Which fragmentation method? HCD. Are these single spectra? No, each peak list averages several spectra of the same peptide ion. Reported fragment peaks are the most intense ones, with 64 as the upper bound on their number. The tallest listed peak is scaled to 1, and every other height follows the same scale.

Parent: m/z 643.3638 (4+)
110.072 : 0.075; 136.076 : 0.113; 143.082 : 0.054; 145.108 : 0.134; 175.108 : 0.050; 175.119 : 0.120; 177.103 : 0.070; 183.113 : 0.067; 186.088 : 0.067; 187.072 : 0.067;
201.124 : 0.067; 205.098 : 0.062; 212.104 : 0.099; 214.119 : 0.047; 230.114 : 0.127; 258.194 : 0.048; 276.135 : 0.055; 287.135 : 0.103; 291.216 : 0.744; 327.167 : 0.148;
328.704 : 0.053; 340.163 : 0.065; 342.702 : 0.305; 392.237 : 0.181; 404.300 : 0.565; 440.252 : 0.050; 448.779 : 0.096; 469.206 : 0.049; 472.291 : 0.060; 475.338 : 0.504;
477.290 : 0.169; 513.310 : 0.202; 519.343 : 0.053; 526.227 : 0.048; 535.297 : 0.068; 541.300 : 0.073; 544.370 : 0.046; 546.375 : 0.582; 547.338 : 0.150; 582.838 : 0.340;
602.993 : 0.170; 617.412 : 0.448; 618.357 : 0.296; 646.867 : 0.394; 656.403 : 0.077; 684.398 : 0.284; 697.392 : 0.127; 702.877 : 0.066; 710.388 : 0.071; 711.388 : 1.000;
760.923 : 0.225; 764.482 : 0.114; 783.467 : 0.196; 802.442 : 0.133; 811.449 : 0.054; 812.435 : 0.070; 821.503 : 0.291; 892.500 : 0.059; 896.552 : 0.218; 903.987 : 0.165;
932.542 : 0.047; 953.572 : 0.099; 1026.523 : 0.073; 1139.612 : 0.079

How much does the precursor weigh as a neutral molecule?
Take the m/z, subtract 1.00728, multiply what remains by 4, and you get 2569.426 Da.

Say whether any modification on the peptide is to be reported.
Yes. Reportable: an iTRAQ 4-plex tag on the N-terminus and an iTRAQ 4-plex tag on K23.

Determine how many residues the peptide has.
Its length is 23 residues.

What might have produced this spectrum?
[+144.1021]-VVGFHVLGPNAGEVTQGFAAALK[+144.1021]
Conf.: 99%
Lower-ranked matches: none in contention

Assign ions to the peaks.
b13++ at 711.39, y1+ at 291.22, y4+ at 546.38, y2+ at 404.30, y3+ at 475.34, y5+ at 617.41, b12++ at 646.87, b10++ at 582.84, b5++ at 342.70, b11++ at 618.36, y7+ at 821.50, b5+ at 684.40, b14++ at 760.92, b7+ at 896.55, b6+ at 783.47, b6++ at 392.24, b8++ at 477.29, b17++ at 903.99, b4+ at 547.34, whole tag at 145.11, b15-H2O++ at 802.44, internal TQ at 230.11, y6+ at 764.48, internal TQG at 287.14, b8+ at 953.57, internal PN at 212.10, b7++ at 448.78, a5+ at 656.40, immonium H at 110.07, internal GF-CO at 177.10, internal VT-H2O at 183.11, internal VT at 201.12, internal GE at 187.07, internal NA at 186.09, b13-NH3++ at 702.88, internal GPNA at 340.16, internal GF at 205.10, internal GFA at 276.14, b15++ at 811.45, internal AA at 143.08, a4+ at 519.34, internal PNAGE at 469.21, y8-NH3+ at 932.54, internal AAA at 214.12

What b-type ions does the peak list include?
b4, b5, b6, b7, b8, b10, b11, b12, b13, b14, b15 and b17.

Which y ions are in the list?
y1, y2, y3, y4, y5, y6 and y7.

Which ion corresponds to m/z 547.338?
The peak at m/z 547.338 comes from b4+, that is, the first 4 residues (VVGF), charge 1+.